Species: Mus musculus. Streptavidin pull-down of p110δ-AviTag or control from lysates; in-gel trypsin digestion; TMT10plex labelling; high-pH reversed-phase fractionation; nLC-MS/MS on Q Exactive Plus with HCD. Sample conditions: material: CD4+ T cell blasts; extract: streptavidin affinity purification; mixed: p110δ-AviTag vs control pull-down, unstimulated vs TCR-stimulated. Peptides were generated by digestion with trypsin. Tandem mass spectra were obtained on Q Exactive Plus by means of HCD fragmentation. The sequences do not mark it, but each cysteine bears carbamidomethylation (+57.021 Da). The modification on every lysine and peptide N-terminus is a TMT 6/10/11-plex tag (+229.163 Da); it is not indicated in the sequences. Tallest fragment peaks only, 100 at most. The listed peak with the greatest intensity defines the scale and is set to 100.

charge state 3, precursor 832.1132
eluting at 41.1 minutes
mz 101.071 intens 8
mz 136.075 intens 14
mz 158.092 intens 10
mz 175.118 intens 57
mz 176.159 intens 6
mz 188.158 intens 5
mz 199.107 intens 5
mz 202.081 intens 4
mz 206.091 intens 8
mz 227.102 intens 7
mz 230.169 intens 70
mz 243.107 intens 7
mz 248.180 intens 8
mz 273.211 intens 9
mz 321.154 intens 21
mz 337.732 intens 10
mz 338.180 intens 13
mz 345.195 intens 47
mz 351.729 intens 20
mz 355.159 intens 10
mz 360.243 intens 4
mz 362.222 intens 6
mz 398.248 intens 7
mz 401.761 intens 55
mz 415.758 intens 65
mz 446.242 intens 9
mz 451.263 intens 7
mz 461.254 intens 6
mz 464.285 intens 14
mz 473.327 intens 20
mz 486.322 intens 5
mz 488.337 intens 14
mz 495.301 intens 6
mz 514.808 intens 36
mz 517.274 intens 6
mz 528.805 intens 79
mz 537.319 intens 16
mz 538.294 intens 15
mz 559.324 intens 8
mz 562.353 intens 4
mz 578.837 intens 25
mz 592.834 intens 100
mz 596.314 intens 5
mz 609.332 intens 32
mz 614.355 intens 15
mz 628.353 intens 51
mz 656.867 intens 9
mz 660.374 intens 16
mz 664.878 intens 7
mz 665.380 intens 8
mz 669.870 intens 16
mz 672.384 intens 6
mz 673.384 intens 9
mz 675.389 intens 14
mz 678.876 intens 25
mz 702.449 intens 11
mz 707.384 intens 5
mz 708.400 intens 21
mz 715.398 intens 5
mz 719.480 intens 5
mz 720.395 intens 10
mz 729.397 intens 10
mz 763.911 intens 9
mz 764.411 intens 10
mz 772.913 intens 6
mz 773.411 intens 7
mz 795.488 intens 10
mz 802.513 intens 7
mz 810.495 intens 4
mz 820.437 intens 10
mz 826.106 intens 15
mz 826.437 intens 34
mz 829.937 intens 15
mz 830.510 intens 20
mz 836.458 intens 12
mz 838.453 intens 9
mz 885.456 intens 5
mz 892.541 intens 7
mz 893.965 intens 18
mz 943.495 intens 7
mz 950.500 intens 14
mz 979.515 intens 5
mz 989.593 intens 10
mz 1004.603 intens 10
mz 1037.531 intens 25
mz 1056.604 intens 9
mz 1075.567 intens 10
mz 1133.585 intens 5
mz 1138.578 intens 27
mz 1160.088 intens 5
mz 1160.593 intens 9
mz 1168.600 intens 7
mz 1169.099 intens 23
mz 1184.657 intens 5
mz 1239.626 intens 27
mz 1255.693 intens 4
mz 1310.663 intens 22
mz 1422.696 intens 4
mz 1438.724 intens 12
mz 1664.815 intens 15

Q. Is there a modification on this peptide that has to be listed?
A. Nope.

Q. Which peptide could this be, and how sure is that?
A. DKQPEQATTSNQVASLYR (prob. 0.99)

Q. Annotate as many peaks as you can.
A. Imm-Q 101.071, Imm-Y 136.075, y1-NH3 158.092, y1 175.118, int(PE-CO) 199.107, int(SN) 202.081, int(PE) 227.102, intact tag 230.169, int(NQ) 243.107, y2-NH3 321.154, y2 338.180, b1 345.195, b2++ 351.729, int(QPE) 355.159, b3++ 415.758, y3 451.263, b4++ 464.285, int(KQ) 486.322, b5++ 528.805, y4 538.294, b6++ 592.834, y5 609.332, b7++ 628.353, b8-H2O++ 669.870, b8++ 678.876, b2 702.449, y6 708.400, b9-H2O++ 720.395, b9++ 729.397, b10-H2O++ 763.911, b10-H2O++ 13C 764.411, b10++ 772.913, b10++ 13C 773.411, a3 802.513, p-H2O+++ 826.106, p-NH3+++ 826.437, b11++ 829.937, b3 830.510, y7 836.458, b12-NH3++ 885.456, b12++ 893.965, b13++ 943.495, y8 950.500, y9 1037.531, b5 1056.604, y17++ 1075.567, y10 1138.578, b6 1184.657, y11 1239.626, b7 1255.693, y12 1310.663, y13 1438.724, y15 1664.815

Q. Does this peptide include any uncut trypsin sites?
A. 1 altogether: after K2.

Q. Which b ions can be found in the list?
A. b1, b2, b3, b4, b5, b6, b7, b8, b9, b10, b11, b12 and b13.

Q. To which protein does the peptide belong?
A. DNA ligase 1 (Lig1, P37913), residues 879 to 896.

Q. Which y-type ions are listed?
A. y1, y2, y3, y4, y5, y6, y7, y8, y9, y10, y11, y12, y13, y15 and y17.